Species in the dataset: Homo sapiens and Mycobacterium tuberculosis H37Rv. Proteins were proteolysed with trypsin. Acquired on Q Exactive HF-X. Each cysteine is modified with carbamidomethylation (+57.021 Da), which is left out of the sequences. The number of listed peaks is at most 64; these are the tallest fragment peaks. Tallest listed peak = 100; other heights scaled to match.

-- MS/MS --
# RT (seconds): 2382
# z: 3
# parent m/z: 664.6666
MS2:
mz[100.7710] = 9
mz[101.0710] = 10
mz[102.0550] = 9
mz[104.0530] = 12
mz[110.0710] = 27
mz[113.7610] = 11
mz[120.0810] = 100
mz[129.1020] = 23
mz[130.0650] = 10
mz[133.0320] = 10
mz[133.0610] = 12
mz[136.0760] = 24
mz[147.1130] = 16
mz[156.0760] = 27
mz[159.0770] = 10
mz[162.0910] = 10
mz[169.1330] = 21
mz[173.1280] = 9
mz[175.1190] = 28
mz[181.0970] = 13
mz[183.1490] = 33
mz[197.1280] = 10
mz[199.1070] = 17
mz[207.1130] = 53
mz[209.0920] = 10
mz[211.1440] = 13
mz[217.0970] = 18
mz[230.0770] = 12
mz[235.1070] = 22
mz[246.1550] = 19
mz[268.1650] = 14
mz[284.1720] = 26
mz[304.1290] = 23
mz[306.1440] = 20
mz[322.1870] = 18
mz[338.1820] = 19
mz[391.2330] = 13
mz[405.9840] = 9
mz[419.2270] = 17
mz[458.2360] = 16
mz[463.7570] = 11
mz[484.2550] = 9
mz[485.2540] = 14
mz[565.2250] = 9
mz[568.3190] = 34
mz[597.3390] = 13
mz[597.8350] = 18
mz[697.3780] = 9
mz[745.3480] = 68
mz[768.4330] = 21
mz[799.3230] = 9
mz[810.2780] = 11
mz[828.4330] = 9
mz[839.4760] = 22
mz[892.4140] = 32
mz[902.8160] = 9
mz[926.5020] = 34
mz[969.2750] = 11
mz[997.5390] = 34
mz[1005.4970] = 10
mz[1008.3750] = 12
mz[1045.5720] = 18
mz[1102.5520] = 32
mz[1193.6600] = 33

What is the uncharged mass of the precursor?
First m/z − 1.00728, then × 3: 1990.978 Da.

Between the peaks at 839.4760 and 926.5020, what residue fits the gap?
The two peaks differ by 87.0260; this matches serine (S), residue mass 87.0320.

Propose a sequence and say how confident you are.
FSSFNDTPVASASIGQVHK
P(correct): 99%
Competing matches: none

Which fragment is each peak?
101.0710: Imm-Q
110.0710: Imm-H
120.0810: Imm-F
129.1020: y1-H2O
147.1130: y1
207.1130: a2
217.0970: b2-H2O
235.1070: b2
268.1650: internal PVA
284.1720: y2
304.1290: b3-H2O
463.7570: y9(2+)
568.3190: y5
597.3390: y12(2+)
597.8350: y12(2+)+i
768.4330: y7
799.3230: b7
839.4760: y8
926.5020: y9
997.5390: y10
1193.6600: y12

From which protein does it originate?
Probable conserved ATP-binding protein ABC transporter (Rv3197, O53343, Mycobacterium tuberculosis), residues 127 to 145.

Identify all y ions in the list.
y1, y2, y5, y7, y8, y9, y10 and y12.